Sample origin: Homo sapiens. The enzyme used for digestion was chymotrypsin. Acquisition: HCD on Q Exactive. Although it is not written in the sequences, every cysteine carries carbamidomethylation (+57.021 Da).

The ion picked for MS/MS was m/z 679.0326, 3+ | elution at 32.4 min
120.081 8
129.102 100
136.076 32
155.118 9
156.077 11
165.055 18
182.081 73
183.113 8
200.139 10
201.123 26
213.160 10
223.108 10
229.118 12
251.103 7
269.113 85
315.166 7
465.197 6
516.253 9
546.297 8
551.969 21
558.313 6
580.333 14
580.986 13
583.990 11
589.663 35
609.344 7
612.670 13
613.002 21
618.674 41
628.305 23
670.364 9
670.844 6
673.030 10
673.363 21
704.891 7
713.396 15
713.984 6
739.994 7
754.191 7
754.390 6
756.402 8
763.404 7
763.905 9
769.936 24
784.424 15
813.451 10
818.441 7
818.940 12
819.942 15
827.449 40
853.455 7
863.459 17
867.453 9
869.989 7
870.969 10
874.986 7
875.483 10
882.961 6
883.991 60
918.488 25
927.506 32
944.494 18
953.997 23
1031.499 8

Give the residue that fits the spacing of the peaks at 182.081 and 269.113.
The difference is 87.032, which corresponds to serine (S), residue mass 87.032.

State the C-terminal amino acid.
Tyrosine, i.e. Y.

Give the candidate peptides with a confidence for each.
1. KAAGGQDKAGKEKGVLDLSY	98%

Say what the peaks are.
y1 +Y 182.081; y2 +S 269.113; y17++ 882.961; y19++ +AA 953.997; b2 +KA 200.139; b7 628.305; b8 +K 756.402; b15++ 713.396; b16++ +L 769.936; b18++ +DL 883.991; b19++ +S 927.506; y2-H2O 251.103; b2-NH3 183.113; b17-H2O++ 818.441; b17-NH3++ 818.940; b18-H2O++ 874.986; b18-NH3++ 875.483; prec-H2O+++ 673.030; prec-NH3+++ 673.363; internal LS 201.123; internal VL 213.160; internal LD 229.118; internal DKA 315.166; immonium Y 136.076

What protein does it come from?
Protein PRRC2B (PRRC2B, Q5JSZ5), residues 176 to 195.

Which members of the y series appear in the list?
y1, y2, y17 and y19.